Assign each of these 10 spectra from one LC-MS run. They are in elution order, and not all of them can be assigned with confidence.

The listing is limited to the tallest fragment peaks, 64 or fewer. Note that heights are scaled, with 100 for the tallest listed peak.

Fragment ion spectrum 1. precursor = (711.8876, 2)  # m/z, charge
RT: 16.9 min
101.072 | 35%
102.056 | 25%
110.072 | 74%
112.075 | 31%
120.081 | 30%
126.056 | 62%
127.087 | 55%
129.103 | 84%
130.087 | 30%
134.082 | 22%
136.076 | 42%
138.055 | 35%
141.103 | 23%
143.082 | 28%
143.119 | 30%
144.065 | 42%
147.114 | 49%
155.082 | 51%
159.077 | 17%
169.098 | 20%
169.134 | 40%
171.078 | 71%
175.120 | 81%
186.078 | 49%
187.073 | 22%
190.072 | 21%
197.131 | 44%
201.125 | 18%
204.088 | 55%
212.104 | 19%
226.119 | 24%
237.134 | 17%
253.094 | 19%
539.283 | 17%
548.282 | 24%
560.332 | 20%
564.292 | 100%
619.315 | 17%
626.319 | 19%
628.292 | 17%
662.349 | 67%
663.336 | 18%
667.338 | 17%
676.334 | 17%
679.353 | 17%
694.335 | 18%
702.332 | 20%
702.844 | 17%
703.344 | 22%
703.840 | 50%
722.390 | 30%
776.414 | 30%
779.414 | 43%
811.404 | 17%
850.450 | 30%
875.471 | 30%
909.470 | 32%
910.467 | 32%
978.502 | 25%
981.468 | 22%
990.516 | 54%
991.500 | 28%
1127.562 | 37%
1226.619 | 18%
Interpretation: VPVHDVTDASK[Formyl]VK
Confidence in the match: likely, 70%
Lower-ranked matches: VPVHDVTDAS[Formyl]KVK - unlikely, 15%
The site of the modification is ambiguous.
Protein: Filamin-A (FLNA, P21333)
Fragment matches under the best match: 147.114 = y1 | 560.332 = y5 | 776.414 = y7 | 875.471 = y8 | 990.516 = y9 | 1127.562 = y10 | 564.292 = y10^2 | 1226.619 = y11 | 662.349 = y12^2 | 197.131 = b2 | 548.282 = b5 | 129.103 = y1-18 | 130.087 = y1-17 | 169.134 = a2 | 110.072 = imm H

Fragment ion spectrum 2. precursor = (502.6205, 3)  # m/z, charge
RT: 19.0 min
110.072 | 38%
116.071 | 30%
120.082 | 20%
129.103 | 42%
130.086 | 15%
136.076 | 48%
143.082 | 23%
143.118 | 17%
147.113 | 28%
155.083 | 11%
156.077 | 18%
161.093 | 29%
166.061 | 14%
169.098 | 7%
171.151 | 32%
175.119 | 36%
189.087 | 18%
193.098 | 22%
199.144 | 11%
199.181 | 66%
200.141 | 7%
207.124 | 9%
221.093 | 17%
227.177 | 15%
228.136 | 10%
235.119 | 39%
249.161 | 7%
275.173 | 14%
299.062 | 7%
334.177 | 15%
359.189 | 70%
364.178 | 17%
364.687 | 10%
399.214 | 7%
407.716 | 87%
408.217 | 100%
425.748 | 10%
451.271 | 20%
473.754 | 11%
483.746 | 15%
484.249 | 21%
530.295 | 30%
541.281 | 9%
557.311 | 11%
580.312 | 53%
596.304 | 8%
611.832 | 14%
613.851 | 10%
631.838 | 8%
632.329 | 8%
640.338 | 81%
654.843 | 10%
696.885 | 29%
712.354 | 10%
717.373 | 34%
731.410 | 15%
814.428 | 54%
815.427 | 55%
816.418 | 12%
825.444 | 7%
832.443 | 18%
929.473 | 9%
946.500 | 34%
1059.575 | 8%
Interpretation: ILGYINTGK[Methyl]QEGAK
Confidence in the match: likely, 65%
Lower-ranked matches: ILGYINTGKQE[Methyl]GAK - unlikely, 20%
The site of the modification is ambiguous.
Protein: Aldehyde dehydrogenase, mitochondrial (ALDH2, P05091)
Fragment matches under the best match: 147.113 = y1 | 275.173 = y3 | 731.410 = y7 | 946.500 = y9 | 473.754 = y9^2 | 1059.575 = y10 | 530.295 = y10^2 | 611.832 = y11^2 | 640.338 = y12^2 | 696.885 = y13^2 | 227.177 = b2 | 129.103 = y1-18 | 130.086 = y1-17 | 200.141 = y2-18 | 408.217 = y8-17^2 | 929.473 = y9-17 | 815.427 = b8-17 | 199.181 = a2 | 193.098 = internal GY-28 | 221.093 = internal GY | 228.136 = internal IN | 334.177 = internal LGY | 136.076 = imm Y

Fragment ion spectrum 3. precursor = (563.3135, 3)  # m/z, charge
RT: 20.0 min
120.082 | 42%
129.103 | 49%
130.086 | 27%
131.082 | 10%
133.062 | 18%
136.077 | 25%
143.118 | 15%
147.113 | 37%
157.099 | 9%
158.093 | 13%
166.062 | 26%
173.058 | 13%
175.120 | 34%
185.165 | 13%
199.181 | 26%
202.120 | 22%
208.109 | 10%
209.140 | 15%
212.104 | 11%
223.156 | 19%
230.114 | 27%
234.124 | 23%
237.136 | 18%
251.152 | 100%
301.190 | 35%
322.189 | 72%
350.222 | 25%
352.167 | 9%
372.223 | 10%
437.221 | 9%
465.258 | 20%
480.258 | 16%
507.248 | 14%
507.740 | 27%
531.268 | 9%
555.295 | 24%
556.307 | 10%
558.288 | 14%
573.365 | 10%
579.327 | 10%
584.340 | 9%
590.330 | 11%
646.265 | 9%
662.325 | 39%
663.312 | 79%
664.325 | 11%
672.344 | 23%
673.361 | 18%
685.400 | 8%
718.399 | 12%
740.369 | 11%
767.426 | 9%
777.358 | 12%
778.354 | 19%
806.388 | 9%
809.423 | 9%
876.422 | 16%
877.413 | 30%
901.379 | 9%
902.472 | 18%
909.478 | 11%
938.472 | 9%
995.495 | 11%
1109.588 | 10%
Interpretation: [Carbamidomethyl]-TALHVAAAEGHVEVVK
Confidence in the match: likely, 65%
Fragment matches: 147.113 = y1 | 573.365 = y5 | 767.426 = y7 | 1109.588 = y11 | 555.295 = y11^2 | 673.361 = y13^2 | 230.114 = b2 | 480.258 = b4 | 579.327 = b5 | 558.288 = b11^2 | 672.344 = b13^2 | 129.103 = y1-18 | 130.086 = y1-17 | 212.104 = b2-18 | 131.082 = a1 | 202.120 = a2 | 322.189 = internal ALH | 350.222 = internal LHV

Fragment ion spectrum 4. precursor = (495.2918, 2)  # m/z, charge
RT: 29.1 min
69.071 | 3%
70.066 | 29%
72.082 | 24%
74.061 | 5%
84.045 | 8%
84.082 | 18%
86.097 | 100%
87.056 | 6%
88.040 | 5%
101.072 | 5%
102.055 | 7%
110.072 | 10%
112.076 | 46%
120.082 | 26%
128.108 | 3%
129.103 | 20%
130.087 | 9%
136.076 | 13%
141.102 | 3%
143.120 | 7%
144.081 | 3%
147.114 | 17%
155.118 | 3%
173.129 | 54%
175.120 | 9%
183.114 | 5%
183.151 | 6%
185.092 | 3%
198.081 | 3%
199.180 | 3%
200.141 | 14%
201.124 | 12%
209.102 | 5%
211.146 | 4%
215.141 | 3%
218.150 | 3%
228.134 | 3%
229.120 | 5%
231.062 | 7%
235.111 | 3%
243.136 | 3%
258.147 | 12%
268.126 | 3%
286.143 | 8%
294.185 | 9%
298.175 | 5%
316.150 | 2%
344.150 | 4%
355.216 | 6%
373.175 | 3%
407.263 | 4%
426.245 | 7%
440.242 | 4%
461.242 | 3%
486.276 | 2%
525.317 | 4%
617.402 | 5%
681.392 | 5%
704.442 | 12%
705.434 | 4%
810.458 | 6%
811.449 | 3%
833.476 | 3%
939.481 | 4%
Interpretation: K[Formyl]ESPLLFK
Confidence in the match: likely, 65%
Fragment matches: 147.114 = y1 | 294.185 = y2 | 407.263 = y3 | 617.402 = y5 | 704.442 = y6 | 833.476 = y7 | 286.143 = b2 | 373.175 = b3 | 130.087 = y1-17 | 268.126 = b2-18 | 129.103 = a1 | 258.147 = a2 | 486.276 = precursor-18^2 | 183.151 = internal PL-28 | 185.092 = internal SP | 211.146 = internal PL | 70.066 = imm P | 84.045 = imm E-18 | 84.082 = imm K-17 | 86.097 = imm L/I | 102.055 = imm E | 120.082 = imm F

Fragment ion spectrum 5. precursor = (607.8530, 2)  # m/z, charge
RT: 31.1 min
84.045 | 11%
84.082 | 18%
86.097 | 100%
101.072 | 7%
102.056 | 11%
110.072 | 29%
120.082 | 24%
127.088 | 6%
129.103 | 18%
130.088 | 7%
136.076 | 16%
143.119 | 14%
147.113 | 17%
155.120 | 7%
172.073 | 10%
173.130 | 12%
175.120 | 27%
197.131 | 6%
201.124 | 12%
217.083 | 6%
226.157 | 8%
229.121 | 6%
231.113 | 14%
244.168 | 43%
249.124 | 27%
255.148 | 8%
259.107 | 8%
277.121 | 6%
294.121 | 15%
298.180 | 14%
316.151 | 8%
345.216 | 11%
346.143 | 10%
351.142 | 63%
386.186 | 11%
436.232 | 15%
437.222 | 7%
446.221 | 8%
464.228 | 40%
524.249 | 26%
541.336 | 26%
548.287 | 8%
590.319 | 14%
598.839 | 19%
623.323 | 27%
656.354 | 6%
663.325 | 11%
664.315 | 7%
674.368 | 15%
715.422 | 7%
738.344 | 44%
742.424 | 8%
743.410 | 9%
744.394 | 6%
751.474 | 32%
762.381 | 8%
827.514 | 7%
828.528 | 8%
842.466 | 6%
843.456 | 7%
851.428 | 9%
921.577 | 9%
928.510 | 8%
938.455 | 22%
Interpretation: [Formyl]-QHGIPIPVTPK
Confidence in the match: probable, 90%
Precursor error: +7.8 ppm; Protein: Argininosuccinate synthase (ASS1, P00966); Residues whose order the peaks leave open: Q1-H2, P5-I6, P7-V8
Fragment matches: 147.113 = y1 | 244.168 = y2 | 345.216 = y3 | 541.336 = y5 | 751.474 = y7 | 921.577 = y9 | 294.121 = b2 | 351.142 = b3 | 464.228 = b4 | 674.368 = b6 | 129.103 = y1-18 | 130.088 = y1-17 | 226.157 = y2-18 | 446.221 = b4-18 | 656.354 = b6-18 | 436.232 = a4 | 598.839 = precursor-18^2 | 173.130 = internal VT-28 | 197.131 = internal PV | 201.124 = internal VT | 84.045 = imm Q-17 | 84.082 = imm K-17 | 86.097 = imm L/I | 101.072 = imm Q | 110.072 = imm H

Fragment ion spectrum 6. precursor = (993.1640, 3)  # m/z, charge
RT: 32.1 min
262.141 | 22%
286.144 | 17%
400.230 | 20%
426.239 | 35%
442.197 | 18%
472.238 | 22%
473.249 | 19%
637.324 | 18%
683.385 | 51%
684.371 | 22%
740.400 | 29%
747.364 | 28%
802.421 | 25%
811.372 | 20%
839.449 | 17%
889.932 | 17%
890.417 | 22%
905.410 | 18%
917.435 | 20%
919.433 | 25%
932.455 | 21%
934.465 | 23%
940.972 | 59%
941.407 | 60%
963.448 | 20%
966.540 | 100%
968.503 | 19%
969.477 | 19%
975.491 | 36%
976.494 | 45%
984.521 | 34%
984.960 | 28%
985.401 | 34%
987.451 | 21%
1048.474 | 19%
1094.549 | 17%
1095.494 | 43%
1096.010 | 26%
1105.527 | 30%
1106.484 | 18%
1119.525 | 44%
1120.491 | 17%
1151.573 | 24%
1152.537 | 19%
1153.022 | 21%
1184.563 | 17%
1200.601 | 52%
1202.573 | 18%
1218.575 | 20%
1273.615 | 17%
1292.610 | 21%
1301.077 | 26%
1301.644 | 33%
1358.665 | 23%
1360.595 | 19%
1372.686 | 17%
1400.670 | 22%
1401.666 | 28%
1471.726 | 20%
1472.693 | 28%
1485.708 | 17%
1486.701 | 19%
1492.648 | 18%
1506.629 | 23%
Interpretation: KTFPTVNPSTGEVIC[Carbamidomethyl]QVAEGDK[Methyl]EDVDK
Confidence in the match: unlikely, 15%
Lower-ranked matches: KTFPTVNPSTGEVIC[Carbamidomethyl]QVAEGDKED[Methyl]VDK - unlikely, 5%; KTFPTVNPSTGEVIC[Carbamidomethyl]QVAEGDKE[Methyl]DVDK - unlikely, 5%
The site of the modification is ambiguous.
Fragment matches under the best match: 262.141 = y2 | 919.433 = y8 | 1048.474 = y9 | 1119.525 = y10 | 1218.575 = y11 | 1095.494 = y20^2 | 1152.537 = y21^2 | 1358.665 = b25^2 | 1292.610 = y24-17^2

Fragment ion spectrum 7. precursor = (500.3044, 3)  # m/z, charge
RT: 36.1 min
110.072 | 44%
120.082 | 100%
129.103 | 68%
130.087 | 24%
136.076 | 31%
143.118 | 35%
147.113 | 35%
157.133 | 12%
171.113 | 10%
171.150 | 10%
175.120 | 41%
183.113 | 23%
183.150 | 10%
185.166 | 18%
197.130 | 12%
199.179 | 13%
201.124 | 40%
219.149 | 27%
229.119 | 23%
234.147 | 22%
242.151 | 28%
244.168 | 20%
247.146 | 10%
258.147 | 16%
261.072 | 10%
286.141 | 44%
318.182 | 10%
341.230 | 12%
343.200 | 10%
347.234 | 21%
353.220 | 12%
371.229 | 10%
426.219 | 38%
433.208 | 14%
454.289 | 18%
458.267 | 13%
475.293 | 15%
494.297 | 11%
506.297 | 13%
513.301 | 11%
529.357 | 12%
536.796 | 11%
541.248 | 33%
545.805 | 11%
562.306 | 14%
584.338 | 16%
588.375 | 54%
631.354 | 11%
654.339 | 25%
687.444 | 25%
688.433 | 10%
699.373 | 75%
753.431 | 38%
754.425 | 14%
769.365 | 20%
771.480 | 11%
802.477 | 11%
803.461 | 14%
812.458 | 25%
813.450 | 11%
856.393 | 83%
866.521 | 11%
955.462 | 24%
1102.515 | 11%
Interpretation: AK[Methyl]EIGADLVLQISK
Confidence in the match: likely, 65%
Lower-ranked matches: AKE[Methyl]IGADLVLQISK - unlikely, 20%
The site of the modification is ambiguous.
Protein: Sorbitol dehydrogenase (SORD, Q00796)
Fragment matches under the best match: 147.113 = y1 | 234.147 = y2 | 347.234 = y3 | 475.293 = y4 | 588.375 = y5 | 687.444 = y6 | 343.200 = b3 | 513.301 = b5 | 584.338 = b6 | 699.373 = b7 | 812.458 = b8 | 129.103 = y1-18 | 130.087 = y1-17 | 458.267 = y4-17 | 197.130 = b2-17 | 494.297 = precursor-18^3 | 242.151 = internal IGA

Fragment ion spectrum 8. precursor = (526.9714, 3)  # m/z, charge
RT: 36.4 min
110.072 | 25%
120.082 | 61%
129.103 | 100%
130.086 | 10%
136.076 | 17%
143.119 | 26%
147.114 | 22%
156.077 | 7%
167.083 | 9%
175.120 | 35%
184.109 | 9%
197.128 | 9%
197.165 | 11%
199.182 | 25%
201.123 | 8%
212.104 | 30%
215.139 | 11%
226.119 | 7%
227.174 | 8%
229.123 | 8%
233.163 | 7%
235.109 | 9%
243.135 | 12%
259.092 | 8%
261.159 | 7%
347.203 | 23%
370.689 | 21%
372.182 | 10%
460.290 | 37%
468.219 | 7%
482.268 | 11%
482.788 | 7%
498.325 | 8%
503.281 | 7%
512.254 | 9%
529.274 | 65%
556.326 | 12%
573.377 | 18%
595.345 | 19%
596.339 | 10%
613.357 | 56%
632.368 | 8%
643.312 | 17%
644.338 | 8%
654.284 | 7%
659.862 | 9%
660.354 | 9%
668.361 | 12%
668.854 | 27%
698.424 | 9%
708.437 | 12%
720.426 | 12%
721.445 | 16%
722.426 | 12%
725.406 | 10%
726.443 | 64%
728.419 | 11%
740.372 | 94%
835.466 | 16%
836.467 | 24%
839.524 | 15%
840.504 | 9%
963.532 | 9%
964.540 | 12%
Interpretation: ELK[Methyl]IDIIPNPQER
Confidence in the match: likely, 75%
Lower-ranked matches: ELKID[Methyl]IIPNPQER - unlikely, 10%
The site of the modification is ambiguous.
Fragment matches under the best match: 175.120 = y1 | 529.274 = y4 | 643.312 = y5 | 740.372 = y6 | 370.689 = y6^2 | 243.135 = b2 | 498.325 = b4 | 613.357 = b5 | 726.443 = b6 | 839.524 = b7 | 512.254 = y4-17 | 595.345 = b5-18 | 708.437 = b6-18 | 215.139 = a2

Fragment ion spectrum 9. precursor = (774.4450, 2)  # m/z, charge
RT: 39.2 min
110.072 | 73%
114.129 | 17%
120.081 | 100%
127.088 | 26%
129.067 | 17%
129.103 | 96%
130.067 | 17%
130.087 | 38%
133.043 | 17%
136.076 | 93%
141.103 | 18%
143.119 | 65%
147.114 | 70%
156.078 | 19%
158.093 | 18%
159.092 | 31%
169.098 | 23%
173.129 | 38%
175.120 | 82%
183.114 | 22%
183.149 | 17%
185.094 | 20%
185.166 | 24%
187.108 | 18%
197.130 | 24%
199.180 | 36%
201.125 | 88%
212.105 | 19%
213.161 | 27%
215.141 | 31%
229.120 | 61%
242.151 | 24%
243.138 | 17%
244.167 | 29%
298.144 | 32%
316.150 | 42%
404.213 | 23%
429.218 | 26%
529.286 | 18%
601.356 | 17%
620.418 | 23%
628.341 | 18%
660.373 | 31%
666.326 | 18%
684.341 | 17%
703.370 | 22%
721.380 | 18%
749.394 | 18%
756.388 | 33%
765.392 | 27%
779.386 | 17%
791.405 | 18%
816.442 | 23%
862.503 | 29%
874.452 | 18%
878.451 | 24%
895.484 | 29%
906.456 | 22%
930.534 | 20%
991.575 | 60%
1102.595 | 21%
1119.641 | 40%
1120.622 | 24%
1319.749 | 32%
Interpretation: VESLQEEIAFLK[Methyl]K
Confidence in the match: likely, 80%
Fragment matches: 147.114 = y1 | 620.418 = y5 | 991.575 = y8 | 1119.641 = y9 | 1319.749 = y11 | 660.373 = y11^2 | 229.120 = b2 | 316.150 = b3 | 129.103 = y1-18 | 130.087 = y1-17 | 1102.595 = y9-17 | 298.144 = b3-18 | 201.125 = a2 | 120.081 = imm F

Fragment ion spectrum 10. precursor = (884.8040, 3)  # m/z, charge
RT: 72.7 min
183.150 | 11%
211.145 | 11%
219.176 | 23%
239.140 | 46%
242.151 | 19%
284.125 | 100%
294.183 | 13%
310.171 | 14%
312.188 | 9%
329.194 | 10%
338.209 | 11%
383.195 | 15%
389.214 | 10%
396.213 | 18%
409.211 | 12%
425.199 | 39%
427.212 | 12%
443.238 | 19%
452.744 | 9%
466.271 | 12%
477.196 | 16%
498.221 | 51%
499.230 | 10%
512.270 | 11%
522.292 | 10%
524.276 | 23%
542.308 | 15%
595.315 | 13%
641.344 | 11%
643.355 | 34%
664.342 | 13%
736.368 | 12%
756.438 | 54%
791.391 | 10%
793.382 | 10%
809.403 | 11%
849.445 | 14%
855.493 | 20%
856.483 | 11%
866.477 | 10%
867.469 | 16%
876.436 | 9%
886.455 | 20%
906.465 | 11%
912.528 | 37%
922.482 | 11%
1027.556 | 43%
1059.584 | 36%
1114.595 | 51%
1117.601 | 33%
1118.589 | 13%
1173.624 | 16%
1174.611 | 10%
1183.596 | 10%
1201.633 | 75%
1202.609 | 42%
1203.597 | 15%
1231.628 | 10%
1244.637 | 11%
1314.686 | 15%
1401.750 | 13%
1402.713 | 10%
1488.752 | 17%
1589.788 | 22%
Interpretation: [Formyl]-IPADVDPLTITSSLSSDGVLTVNGPR
Confidence in the match: probable, 85%
Precursor error: +9.3 ppm; Protein: Alpha-crystallin B chain (CRYAB, P02511); Residues whose order the peaks leave open: I1-P2, D6-L8, T9-I10, G24-R26
Fragment matches: 329.194 = y3 | 443.238 = y4 | 542.308 = y5 | 643.355 = y6 | 756.438 = y7 | 855.493 = y8 | 912.528 = y9 | 1027.556 = y10 | 1114.595 = y11 | 1201.633 = y12 | 1314.686 = y13 | 1401.750 = y14 | 1488.752 = y15 | 1589.788 = y16 | 239.140 = b2 | 310.171 = b3 | 425.199 = b4 | 524.276 = b5 | 849.445 = b8 | 1183.596 = y12-18 | 736.368 = y15-17^2 | 211.145 = a2 | 284.125 = internal PAD | 383.195 = internal PADV | 498.221 = internal PADVD

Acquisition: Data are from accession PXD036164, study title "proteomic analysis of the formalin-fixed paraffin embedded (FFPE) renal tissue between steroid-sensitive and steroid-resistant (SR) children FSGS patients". organism=Homo sapiens. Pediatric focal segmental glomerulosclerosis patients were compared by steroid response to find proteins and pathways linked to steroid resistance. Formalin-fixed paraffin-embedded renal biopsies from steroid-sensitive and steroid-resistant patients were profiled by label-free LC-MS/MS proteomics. Sample details: material: kidney biopsy, formalin-fixed paraffin-embedded; clinical group: focal segmental glomerulosclerosis (children). The proteins had been digested by trypsin. Fragment spectra were generated by HCD and measured on Q Exactive HF.